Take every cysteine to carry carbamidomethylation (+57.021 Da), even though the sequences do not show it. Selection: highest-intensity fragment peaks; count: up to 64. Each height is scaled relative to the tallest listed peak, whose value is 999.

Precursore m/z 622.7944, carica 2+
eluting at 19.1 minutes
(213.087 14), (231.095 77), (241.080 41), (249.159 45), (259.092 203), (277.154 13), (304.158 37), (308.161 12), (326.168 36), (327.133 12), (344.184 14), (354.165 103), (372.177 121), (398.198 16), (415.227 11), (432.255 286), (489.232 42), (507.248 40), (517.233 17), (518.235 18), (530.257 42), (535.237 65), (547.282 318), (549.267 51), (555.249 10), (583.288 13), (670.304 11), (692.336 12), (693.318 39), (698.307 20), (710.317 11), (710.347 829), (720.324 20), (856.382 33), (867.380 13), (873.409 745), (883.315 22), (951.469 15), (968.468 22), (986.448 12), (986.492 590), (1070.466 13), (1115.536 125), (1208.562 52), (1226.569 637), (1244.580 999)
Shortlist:
1. EELYYDKER (99%)
Modified residues: none
Share of listed intensity explained: 84%
Bonds covered: 8 of 8
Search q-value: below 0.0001
Organism: Caulobacter vibrioides
Order not fixed by the main ion series: none
Fragment matches: {"y2": 304.16, "y3": 432.26, "y4": 547.28, "y5": 710.35, "y6": 873.41, "y7": 986.49, "y8": 1115.54, "b2": 259.09, "b3": 372.18, "b4": 535.24, "b5": 698.31, "b8": 1070.47, "y3-NH3": 415.23, "y4-NH3": 530.26, "y5-H2O": 692.34, "y5-NH3": 693.32, "y6-NH3": 856.38, "y8-H2O++": 549.27, "b2-H2O": 241.08, "b3-H2O": 354.17, "b4-H2O": 517.23, "a2": 231.10, "a3": 344.18, "a4": 507.25, "a5": 670.30, "parent": 1244.58, "internal LY-CO": 249.16, "internal LY": 277.15, "internal YY": 327.13}

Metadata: Species sampled: Caulobacter vibrioides NA1000. The sample: strain: NA1000; material: whole cells. The digesting enzyme was trypsin. The instrument used was timsTOF Pro.